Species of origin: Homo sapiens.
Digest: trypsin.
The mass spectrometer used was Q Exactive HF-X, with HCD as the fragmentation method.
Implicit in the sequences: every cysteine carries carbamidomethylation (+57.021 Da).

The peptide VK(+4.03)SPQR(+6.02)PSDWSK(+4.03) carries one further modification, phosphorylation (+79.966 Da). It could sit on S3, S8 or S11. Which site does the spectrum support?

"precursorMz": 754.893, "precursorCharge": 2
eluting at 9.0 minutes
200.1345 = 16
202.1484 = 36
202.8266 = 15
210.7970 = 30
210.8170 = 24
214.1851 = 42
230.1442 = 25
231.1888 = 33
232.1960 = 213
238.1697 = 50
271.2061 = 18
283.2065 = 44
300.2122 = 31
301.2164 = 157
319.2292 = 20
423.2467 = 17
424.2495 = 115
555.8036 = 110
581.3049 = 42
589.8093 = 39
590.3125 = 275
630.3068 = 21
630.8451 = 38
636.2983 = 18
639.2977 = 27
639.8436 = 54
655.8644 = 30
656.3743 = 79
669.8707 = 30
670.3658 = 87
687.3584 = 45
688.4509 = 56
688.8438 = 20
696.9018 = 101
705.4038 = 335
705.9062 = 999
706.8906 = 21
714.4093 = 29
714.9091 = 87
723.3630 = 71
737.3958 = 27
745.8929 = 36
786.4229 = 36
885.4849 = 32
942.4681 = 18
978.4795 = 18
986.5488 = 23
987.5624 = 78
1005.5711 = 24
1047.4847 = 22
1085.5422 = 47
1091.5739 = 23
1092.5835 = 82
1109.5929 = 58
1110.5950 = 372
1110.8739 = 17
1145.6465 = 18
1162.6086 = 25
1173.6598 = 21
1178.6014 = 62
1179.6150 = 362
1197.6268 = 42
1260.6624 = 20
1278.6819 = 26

VK(+4.03)S(+79.97)PQR(+6.02)PSDWSK(+4.03), modified at S3. Supporting ion data: y9^2 at 555.8036, y6 at 723.3630 and y9 at 1110.5950. Fit: S3, not S8. Looking at y3 at 424.2495, y9^2 at 555.8036 and y9 at 1110.5950, the match is with S3, not with S11.

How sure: 99%
Explained peaks:
238.17 y2
424.25 y3
723.36 y6
885.48 y7
1110.60 y9
555.80 y9^2
639.30 y10^2
232.20 b2
786.42 b6
1085.54 b9
1092.58 y9-H2O
1179.62 y10-H3PO4
590.31 y10-H3PO4^2
656.37 y11-H3PO4^2
214.19 b2-H2O
301.22 b3-H3PO4
688.45 b6-H3PO4
987.56 b9-H3PO4
1260.66 b11-H3PO4
630.85 b11-H3PO4^2
705.91 parent-H3PO4^2
745.89 parent-H2O^2